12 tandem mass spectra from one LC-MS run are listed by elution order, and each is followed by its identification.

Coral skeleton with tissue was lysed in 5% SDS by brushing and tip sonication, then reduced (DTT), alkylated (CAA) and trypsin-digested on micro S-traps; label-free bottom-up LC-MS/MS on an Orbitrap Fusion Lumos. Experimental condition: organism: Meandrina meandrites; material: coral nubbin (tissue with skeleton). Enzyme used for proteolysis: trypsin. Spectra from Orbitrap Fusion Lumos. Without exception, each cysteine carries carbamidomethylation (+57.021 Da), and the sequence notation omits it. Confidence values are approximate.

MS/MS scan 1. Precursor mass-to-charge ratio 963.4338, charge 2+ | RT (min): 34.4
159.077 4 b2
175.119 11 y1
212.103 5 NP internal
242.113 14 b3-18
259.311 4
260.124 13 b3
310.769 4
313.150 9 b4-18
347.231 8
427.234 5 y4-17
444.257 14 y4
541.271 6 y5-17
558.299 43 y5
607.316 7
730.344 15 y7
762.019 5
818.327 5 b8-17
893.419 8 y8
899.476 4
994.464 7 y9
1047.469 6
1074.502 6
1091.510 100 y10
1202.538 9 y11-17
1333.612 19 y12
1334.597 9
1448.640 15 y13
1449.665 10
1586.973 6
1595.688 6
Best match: TGTAFDNQPTYGDNPTAR, 99%
Chemical formula: C81H120N24O31
Matched intensity: 80%
Observed mass: 1924.853 Da

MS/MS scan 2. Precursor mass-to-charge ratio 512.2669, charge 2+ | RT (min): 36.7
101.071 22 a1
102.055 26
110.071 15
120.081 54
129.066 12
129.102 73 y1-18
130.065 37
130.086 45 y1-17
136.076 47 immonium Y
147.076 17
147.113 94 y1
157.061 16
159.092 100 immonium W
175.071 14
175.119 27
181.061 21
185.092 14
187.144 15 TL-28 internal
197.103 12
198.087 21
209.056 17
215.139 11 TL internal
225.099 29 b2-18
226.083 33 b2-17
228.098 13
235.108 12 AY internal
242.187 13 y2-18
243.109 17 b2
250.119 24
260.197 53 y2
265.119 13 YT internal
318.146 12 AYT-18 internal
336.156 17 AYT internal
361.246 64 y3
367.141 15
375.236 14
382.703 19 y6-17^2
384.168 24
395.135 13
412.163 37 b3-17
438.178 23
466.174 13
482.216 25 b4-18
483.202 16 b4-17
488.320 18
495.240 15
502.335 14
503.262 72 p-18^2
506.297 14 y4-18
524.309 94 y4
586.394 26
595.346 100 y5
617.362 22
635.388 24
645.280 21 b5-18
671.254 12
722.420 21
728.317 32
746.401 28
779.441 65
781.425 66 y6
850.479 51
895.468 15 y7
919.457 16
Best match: QNWAYTLK, 99%
Chemical formula: C48H70N12O13
Matched intensity: 59%
Observed mass: 1022.519 Da

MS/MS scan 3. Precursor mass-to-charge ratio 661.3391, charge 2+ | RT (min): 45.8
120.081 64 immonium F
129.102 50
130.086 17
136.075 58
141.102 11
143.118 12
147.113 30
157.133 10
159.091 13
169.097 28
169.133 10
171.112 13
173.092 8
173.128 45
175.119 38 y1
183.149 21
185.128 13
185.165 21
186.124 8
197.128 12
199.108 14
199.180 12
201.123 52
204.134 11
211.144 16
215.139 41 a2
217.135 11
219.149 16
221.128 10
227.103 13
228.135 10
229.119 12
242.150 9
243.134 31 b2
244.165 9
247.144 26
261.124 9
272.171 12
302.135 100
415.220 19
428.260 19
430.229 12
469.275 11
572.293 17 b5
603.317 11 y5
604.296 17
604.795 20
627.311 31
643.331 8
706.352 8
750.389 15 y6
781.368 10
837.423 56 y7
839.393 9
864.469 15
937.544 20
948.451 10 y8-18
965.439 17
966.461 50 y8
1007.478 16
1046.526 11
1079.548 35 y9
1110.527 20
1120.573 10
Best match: ELLESFNNSLR, 99%
Chemical formula: C57H92N16O20
Matched intensity: 27%
Observed mass: 1320.664 Da

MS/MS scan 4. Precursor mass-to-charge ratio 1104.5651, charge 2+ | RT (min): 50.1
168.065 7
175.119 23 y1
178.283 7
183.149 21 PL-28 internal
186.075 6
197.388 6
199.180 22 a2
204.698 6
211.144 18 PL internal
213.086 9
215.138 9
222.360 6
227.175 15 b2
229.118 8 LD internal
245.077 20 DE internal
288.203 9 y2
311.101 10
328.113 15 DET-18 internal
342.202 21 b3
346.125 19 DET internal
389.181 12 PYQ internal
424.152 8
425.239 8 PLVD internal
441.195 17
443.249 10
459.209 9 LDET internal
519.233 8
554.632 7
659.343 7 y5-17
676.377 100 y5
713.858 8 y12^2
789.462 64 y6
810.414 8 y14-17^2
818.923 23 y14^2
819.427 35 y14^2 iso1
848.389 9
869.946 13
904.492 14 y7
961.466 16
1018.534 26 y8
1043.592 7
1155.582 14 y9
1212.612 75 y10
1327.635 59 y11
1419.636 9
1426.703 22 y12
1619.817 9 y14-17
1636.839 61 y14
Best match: ILDETPLVDGHNDIPYQIR, 90% / ILDTEPLVDGHNDIPYQIR, 5%
The order of two neighbouring residues is in doubt.
Chemical formula: C98H154N26O32
Matched intensity: 81%
Observed mass: 2207.116 Da

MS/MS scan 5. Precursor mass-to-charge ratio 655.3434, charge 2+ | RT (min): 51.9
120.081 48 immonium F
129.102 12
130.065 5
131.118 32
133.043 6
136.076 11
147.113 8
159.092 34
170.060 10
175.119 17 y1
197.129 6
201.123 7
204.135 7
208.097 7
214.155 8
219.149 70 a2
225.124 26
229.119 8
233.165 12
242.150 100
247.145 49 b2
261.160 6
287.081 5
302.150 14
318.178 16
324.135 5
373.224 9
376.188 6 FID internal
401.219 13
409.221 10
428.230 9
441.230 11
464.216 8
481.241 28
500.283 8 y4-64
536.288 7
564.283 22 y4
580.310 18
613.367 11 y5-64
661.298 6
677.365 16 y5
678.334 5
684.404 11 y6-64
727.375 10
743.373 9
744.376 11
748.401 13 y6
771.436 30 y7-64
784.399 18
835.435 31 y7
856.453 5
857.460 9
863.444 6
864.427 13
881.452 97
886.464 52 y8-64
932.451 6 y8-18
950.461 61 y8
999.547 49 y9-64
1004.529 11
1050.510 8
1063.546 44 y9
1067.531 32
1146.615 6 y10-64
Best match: VFIDSAIEM(ox)LR, 99%
Chemical formula: C58H96N14O18S
Matched intensity: 44%
Observed mass: 1308.672 Da

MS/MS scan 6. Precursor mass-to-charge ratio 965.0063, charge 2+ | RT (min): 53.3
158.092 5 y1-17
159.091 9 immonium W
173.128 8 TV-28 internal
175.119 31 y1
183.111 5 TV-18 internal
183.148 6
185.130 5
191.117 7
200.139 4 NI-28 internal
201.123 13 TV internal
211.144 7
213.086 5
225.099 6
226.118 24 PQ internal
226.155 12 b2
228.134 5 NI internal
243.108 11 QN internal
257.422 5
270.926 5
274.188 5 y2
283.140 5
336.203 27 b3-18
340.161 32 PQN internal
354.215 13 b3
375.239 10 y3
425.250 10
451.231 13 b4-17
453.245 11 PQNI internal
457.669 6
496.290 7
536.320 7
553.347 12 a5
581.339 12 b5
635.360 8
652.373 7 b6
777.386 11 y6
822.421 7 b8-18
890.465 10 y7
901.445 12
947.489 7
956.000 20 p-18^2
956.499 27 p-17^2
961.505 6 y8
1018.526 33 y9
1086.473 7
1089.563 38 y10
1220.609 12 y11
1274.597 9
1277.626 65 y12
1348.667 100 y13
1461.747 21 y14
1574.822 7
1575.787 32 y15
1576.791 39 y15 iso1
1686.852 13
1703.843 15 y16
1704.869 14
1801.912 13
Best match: KPQNIAGMAGALWSETVR, 98%
Chemical formula: C84H137N25O25S
Matched intensity: 81%
Observed mass: 1927.998 Da

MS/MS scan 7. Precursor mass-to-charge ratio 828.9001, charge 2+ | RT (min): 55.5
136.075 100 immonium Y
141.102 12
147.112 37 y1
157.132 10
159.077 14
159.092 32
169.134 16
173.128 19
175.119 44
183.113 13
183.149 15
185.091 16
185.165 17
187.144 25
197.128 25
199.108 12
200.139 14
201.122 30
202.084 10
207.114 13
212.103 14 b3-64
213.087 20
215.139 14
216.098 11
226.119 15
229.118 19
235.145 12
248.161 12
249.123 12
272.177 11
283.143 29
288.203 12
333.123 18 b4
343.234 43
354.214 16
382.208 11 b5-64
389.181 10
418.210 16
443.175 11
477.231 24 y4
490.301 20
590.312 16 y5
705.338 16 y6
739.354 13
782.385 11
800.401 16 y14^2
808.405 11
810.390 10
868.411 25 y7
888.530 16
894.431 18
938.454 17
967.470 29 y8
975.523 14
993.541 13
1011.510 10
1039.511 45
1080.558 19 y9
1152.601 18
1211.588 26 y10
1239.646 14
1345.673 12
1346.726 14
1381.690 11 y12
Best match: GAM(ox)GIMLVYDITNDK, 99%
Chemical formula: C71H117N17O24S2
Matched intensity: 30%
Observed mass: 1655.786 Da

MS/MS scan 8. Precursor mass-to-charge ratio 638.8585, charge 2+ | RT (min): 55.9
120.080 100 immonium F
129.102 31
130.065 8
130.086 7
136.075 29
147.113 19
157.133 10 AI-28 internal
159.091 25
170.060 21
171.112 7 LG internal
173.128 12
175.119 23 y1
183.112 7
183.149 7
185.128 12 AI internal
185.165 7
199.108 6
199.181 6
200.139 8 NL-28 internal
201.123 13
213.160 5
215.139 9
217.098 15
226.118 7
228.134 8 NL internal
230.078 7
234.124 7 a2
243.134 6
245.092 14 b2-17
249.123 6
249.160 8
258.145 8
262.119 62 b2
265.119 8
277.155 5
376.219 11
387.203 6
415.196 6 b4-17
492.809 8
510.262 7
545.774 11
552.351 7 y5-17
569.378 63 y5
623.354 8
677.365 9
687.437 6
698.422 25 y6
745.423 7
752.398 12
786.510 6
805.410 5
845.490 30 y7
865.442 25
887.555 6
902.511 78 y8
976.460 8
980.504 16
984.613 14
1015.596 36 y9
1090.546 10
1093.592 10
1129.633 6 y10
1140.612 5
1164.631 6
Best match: FNLGFEPAIIR, 99%
Chemical formula: C61H93N15O15
Matched intensity: 51%
Observed mass: 1275.702 Da

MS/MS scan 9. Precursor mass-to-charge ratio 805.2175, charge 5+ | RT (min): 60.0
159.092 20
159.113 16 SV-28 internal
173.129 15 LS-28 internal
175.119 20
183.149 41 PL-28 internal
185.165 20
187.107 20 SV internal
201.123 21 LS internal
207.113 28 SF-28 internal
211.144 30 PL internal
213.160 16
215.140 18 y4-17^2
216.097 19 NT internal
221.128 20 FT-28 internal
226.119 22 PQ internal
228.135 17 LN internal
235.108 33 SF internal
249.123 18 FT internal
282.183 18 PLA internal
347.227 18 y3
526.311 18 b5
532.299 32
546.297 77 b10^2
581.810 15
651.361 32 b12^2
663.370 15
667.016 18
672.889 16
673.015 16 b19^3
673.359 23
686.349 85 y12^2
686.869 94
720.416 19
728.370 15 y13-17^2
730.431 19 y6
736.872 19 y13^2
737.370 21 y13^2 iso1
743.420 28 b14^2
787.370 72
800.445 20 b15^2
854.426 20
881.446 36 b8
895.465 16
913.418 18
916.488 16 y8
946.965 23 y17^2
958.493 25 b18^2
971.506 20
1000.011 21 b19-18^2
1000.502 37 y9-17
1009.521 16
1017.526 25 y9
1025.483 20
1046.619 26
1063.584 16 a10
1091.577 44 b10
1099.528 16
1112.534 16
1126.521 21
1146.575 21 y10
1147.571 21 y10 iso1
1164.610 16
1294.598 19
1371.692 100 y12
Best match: RPSGKPEEPLPLALNSDNTLSVSFTPQETGEHFVTVK, 90%
Chemical formula: C178H281N47O59
Matched intensity: 64%
Observed mass: 4021.051 Da

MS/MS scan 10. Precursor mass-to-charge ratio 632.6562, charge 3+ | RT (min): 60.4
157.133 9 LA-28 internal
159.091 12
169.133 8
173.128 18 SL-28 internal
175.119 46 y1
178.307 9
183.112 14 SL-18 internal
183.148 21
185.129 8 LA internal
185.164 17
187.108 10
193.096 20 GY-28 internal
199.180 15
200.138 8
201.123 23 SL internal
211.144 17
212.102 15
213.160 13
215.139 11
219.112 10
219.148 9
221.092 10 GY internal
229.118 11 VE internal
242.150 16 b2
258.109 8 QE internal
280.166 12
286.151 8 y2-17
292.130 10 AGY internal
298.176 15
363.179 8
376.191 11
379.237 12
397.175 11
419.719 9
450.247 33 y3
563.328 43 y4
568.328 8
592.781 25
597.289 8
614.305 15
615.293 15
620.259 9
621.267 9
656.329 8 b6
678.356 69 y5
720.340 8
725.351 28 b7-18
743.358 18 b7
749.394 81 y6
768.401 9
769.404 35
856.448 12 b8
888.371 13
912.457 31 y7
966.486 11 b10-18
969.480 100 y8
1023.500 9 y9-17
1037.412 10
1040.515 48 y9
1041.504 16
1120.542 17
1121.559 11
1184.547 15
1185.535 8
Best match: IQEGVESLAGYADIFQR, 99%
Chemical formula: C84H130N22O28
Matched intensity: 59%
Observed mass: 1894.947 Da

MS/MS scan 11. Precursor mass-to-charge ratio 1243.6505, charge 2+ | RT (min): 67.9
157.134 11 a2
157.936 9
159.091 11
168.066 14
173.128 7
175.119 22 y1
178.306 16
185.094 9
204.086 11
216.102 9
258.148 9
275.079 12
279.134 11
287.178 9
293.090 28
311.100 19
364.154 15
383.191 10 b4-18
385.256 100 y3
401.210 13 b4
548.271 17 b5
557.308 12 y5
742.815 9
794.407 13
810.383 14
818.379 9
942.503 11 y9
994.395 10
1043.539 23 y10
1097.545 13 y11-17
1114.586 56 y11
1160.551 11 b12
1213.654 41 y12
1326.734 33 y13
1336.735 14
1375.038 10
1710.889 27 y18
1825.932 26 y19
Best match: AITDFIDGGGNVLVATNSAIGDPIR, 99%
Chemical formula: C108H176N30O37
Matched intensity: 61%
Observed mass: 2485.286 Da

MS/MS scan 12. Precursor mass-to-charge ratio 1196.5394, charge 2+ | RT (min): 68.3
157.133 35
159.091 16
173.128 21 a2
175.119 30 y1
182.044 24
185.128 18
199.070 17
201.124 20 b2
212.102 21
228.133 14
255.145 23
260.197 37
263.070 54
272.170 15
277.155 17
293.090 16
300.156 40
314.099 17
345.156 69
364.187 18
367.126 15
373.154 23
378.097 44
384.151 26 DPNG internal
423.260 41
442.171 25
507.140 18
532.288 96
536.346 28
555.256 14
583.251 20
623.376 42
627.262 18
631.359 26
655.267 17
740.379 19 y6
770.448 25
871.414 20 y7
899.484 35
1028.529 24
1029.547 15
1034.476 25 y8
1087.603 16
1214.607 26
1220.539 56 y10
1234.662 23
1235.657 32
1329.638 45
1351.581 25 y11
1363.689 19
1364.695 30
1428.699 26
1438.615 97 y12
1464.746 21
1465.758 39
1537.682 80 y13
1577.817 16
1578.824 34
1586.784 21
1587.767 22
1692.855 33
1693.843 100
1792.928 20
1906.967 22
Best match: TVDPNGDGVVSMGEYMAFM(ox)ISR, 85%
Chemical formula: C101H158N26O35S3
Matched intensity: 22%
Observed mass: 2391.064 Da